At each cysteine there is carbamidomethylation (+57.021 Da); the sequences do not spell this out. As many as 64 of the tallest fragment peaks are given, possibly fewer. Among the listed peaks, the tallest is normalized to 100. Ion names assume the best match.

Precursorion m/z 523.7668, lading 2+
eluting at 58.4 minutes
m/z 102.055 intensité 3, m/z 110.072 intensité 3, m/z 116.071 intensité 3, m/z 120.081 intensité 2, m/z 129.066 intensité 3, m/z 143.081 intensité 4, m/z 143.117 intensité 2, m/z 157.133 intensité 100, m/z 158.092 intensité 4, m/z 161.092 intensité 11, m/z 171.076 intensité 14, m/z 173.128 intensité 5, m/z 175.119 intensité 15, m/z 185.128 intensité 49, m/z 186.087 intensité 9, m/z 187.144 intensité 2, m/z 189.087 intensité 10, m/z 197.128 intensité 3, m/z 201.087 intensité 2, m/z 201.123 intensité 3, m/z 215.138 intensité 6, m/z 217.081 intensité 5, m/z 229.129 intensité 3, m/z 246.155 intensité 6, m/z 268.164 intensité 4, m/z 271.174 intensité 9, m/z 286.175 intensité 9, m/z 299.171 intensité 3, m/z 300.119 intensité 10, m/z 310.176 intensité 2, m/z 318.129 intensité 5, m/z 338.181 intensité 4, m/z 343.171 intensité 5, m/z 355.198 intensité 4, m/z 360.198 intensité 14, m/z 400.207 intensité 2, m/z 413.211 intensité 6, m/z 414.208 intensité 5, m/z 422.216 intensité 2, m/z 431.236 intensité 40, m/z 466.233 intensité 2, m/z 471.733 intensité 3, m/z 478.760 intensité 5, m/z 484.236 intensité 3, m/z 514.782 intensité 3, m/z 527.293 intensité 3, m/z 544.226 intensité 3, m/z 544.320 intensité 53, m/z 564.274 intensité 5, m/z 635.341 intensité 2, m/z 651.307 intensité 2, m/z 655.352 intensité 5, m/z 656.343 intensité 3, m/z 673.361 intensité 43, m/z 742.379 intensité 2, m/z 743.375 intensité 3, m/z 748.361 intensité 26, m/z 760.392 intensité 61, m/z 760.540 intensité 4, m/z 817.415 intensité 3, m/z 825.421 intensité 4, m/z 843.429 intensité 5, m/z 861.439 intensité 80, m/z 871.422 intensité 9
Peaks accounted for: y1 +R 175.119, y2 +Y 338.181, y4 +PE 564.274, y5 +S 651.307, y6 +P 748.361, y7 +L 861.439, b2 +GA 129.066, b3 +G 186.087, b4 +L 299.171, y7-H2O 843.429, y7-H2O++ 422.216, a3 158.092, a4 271.174, GLP internal 268.164, GLPS internal 355.198, imm(E) 102.055
Assignment: GAGLPSPEYR
Assignment confidence: very strong, 99%
Other possibilities: nothing close
Monoisotopic mass: 1045.5193 Da | Error: -0.2 ppm | Share of listed intensity explained: 25% | Backbone bonds with an ion: 7 of 9 | Stretches of unproven order: G1-A2, P7-E8
Probable second peptide in the scan: ALTSELANAR, charge 2, m/z 523.29; its peaks: b2 185.128, y2 246.155, b3 286.175, y3 360.198, y4 431.236, y5 544.320, y6 673.361, y7 760.392

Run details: Sample organism: Mus musculus. Cleavage enzyme: trypsin.